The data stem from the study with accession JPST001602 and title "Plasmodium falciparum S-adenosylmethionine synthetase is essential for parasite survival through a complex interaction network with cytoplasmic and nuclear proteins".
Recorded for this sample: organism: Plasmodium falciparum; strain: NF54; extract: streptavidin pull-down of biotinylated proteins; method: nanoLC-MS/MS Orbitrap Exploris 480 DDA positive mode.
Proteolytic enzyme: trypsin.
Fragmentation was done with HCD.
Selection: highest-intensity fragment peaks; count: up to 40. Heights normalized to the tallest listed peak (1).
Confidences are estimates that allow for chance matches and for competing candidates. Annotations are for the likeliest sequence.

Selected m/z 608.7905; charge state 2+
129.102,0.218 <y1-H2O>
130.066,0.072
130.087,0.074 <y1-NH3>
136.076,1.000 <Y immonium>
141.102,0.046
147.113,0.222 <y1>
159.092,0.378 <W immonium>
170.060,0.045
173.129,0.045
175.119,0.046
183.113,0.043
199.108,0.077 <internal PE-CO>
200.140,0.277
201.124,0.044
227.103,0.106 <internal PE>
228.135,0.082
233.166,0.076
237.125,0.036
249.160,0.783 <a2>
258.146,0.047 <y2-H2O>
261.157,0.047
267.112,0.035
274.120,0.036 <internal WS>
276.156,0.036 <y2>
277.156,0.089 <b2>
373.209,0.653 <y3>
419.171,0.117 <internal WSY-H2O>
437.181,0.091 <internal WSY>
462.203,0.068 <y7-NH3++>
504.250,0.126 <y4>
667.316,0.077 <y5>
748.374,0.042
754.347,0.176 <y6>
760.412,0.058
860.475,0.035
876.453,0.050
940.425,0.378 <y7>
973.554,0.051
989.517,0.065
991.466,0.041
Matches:
- YIWSYMPEK - near certain
Modifications: none; Formula: C59H81N11O15S; Calculated monoisotopic mass: 1215.5634 Da; Backbone bonds with an ion: 7 of 8; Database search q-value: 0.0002; Measured neutral mass: 1215.566 Da; Order taken from the database: Y1-I2